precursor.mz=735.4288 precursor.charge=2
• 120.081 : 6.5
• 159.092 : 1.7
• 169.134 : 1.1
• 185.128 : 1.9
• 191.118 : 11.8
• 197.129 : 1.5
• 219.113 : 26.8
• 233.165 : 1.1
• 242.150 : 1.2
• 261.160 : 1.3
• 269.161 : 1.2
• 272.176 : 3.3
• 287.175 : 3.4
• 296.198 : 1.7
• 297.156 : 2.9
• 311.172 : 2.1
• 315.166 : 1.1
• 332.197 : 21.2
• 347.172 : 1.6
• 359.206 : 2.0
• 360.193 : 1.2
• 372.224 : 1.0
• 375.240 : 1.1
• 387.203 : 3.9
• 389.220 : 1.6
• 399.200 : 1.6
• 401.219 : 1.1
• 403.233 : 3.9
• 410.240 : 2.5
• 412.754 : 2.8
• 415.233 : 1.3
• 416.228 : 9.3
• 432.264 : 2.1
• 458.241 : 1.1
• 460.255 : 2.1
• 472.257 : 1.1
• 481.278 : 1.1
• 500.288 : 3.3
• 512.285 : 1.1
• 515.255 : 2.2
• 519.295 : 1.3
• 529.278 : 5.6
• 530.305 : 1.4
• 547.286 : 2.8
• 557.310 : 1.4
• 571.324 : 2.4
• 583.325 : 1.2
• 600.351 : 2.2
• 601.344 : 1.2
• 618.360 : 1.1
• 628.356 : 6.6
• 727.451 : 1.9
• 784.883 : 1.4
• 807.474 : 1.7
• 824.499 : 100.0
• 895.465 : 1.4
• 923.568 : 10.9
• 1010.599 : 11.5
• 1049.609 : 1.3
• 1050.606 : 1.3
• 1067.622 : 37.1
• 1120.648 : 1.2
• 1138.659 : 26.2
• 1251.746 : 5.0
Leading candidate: AFLAGSVPVVLGPSR
Confidence: 99%
Next best: nothing close
PTMs: none | Neutral mass: 1468.843 Da
Explained peaks: 120.081 = imm F, 169.134 = int. VP-CO, 185.128 = int. LA, 191.118 = a(2), 197.129 = int. VP, 219.113 = b(2), 233.165 = int. FL-CO, 242.150 = int. LAG, 261.160 = int. FL, 296.198 = int. VPV, 315.166 = int. AGSV, 332.197 = b(3), 359.206 = y(3), 375.240 = a(4), 389.220 = int. FLAG, 399.200 = y(4)-NH3, 403.233 = b(4), 412.754 = y(8)^2+, 416.228 = y(4), 432.264 = a(5), 460.255 = b(5), 512.285 = y(5)-NH3, 519.295 = a(6), 529.278 = b(6)-H2O, 547.286 = b(6), 727.451 = y(7), 807.474 = y(8)-NH3, 824.499 = y(8), 923.568 = y(9), 1010.599 = y(10), 1049.609 = y(11)-H2O, 1050.606 = y(11)-H2O isotope, 1067.622 = y(11), 1120.648 = y(12)-H2O, 1138.659 = y(12), 1251.746 = y(13)

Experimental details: Derived from Homo sapiens. For these spectra the fragmentation method was HCD.